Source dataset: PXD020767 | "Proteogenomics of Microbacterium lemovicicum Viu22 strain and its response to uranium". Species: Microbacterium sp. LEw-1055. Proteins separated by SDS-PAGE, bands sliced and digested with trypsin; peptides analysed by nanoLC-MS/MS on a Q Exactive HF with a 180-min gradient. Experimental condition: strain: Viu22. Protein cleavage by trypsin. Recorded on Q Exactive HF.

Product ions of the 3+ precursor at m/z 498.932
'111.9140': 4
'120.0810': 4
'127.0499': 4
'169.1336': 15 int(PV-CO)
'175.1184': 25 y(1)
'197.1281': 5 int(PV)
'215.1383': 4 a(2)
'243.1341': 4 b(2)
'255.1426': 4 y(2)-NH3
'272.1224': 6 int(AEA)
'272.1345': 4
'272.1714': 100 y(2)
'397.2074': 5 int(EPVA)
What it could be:
* IEPVAEALGDLDPR - 60%